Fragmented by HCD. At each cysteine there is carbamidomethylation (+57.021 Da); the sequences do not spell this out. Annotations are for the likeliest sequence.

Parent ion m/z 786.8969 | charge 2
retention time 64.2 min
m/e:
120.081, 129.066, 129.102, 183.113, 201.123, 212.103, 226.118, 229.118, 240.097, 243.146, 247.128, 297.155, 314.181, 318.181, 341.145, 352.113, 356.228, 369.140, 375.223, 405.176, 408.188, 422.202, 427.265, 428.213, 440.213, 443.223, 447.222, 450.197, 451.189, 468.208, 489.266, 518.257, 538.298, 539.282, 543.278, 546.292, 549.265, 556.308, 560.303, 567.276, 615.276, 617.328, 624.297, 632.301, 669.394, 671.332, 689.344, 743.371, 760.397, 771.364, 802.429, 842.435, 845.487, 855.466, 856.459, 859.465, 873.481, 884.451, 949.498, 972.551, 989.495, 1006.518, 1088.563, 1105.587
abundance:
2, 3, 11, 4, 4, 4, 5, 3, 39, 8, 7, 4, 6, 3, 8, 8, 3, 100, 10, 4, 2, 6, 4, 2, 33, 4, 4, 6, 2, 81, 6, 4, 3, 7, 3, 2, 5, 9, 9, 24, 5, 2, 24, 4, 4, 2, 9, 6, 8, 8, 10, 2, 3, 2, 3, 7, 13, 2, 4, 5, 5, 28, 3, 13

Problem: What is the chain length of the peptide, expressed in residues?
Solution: The peptide has 14 residues.

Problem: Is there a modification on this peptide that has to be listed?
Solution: Yes, report cyclisation to pyroglutamate on the N-terminus.

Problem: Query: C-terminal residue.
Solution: The residue is aspartate (D).

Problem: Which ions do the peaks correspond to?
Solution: 247.13 y2 +ID, 375.22 y3 +K, 489.27 y4 +N, 560.30 y5 +A, 689.34 y6 +E, 802.43 y7 +L, 949.50 y8 +F, 1006.52 y9 +G, 1105.59 y10 +V, 240.10 b2 +[Gln->pyro-Glu]-QQ, 369.14 b3 +E, 468.21 b4 +V, 567.28 b5 +V, 624.30 b6 +G, 771.36 b7 +F, 884.45 b8 +L, 229.12 y2-H2O, 543.28 y5-NH3, 671.33 y6-H2O, 989.50 y9-NH3, 1088.56 y10-NH3, 352.11 b3-NH3, 450.20 b4-H2O, 549.27 b5-H2O, 212.10 a2, 341.15 a3, 440.21 a4, 539.28 a5, 743.37 a7, 856.46 a8, 243.15 int NK, 314.18 int ANK, 318.18 int GFL, 356.23 int NKI, 427.27 int ANKI, 428.21 int LEAN, 443.22 int EANK, 447.22 int GFLE, 120.08 immonium F

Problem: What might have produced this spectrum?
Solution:
1. [Gln->pyro-Glu]-QQEVVGFLEANKID (confidence 99%)

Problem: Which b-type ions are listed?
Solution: b2, b3, b4, b5, b6, b7 and b8.

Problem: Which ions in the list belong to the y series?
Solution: y2, y3, y4, y5, y6, y7, y8, y9 and y10.

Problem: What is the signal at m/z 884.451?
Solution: The signal at m/z 884.451 is annotated b8: the first 8 residues (QQEVVGFL), charge 1+.